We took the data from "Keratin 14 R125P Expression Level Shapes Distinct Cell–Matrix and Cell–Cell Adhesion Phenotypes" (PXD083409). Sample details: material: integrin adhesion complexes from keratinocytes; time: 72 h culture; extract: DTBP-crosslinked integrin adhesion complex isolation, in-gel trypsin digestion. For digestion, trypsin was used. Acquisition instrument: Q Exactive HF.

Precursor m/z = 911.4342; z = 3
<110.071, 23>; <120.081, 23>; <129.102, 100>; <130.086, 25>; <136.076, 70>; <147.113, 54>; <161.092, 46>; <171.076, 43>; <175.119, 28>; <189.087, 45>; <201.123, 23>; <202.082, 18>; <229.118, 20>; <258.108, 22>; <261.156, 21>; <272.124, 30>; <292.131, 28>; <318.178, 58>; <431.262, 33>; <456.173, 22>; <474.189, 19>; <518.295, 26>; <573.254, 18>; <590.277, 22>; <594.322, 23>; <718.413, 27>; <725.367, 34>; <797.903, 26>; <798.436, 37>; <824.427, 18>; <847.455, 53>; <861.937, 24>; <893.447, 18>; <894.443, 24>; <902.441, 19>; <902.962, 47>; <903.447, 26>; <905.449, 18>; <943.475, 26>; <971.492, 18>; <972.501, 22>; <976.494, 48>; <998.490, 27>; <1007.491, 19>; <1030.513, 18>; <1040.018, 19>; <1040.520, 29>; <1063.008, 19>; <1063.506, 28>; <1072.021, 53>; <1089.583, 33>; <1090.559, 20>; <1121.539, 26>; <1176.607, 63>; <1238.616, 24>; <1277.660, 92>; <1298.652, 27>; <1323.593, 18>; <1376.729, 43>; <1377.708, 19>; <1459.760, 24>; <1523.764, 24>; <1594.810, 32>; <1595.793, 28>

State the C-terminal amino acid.
Lysine [K].

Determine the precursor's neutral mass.
By the relation M = (m/z − 1.00728) × 3, M is 2731.281 Da.

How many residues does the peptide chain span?
Peptide length = 24 residues.

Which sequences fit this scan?
TSTSNVEQYQAM(+15.99)VTSLEESLNKEK (confidence 0.99)

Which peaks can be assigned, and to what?
129.102 y1-H2O
1277.660 y11
136.076 immonium Y
1176.607 y10
147.113 y1
847.455 y7
1072.021 y18²⁺
976.494 y8
161.092 a2
189.087 b2
171.076 b2-H2O
1376.729 y12
1089.583 y9
1594.810 y14
272.124 b3-H2O
1040.520 y18-CH4SO²⁺ isotope
1063.506 y18-NH3²⁺
292.131 int QY
998.490 y17-H2O²⁺
718.413 y6
797.903 y14²⁺
1121.539 y19²⁺
518.295 y4
943.475 y16²⁺
130.086 y1-NH3
1523.764 y13
861.937 y15²⁺
1459.760 y13-CH4SO
201.123 int VT
590.277 b6
258.108 int EQ
229.118 int VE
474.189 b5-NH3
1063.008 y18-H2O²⁺
1007.491 y17²⁺
1040.018 y18-CH4SO²⁺
202.082 int SN
905.449 precursor-H2O³⁺
573.254 b6-NH3

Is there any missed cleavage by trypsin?
1 (after K22).